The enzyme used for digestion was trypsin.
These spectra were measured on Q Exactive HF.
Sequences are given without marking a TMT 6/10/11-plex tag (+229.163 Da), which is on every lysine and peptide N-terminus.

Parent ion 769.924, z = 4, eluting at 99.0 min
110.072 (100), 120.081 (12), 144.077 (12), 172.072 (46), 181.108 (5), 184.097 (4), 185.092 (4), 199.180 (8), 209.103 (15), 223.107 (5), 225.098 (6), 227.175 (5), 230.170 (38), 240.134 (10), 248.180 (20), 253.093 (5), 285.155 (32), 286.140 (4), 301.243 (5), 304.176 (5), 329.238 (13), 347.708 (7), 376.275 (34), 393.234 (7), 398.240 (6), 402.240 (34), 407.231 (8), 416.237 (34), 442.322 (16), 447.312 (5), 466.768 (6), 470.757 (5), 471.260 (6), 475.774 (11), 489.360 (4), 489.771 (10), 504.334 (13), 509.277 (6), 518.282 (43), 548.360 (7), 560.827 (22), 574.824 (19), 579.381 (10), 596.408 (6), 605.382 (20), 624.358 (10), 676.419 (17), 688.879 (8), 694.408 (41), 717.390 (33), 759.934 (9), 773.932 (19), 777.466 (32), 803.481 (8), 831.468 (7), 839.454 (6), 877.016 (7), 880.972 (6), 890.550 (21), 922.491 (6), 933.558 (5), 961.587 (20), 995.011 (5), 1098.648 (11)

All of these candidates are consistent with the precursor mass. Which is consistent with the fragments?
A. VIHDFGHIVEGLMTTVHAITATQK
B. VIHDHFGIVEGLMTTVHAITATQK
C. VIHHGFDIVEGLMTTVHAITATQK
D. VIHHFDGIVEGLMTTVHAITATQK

Chosen: B (VIHDHFGIVEGLMTTVHAITATQK).

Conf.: 0.99
Assignments:
110.072,H immonium
518.282,b7++
694.408,b4
230.170,intact tag
416.237,b5++
376.275,y1
717.390,b11++
777.466,y5
890.550,y6
605.382,y3
961.587,y7
773.932,b12++
574.824,b8++
676.419,y4
442.322,b2
209.103,int. HA
329.238,b1
504.334,y2
120.081,F immonium
1098.648,y8
489.771,b6++
624.358,b9++
579.381,b3
407.231,b5-H2O++
688.879,b10++
347.708,b4++
831.468,b5
225.098,int. HD-CO
509.277,b7-H2O++
839.454,b13++
880.972,b14-H2O++
181.108,int. HA-CO
301.243,a1
253.093,int. HD
286.140,int. VEG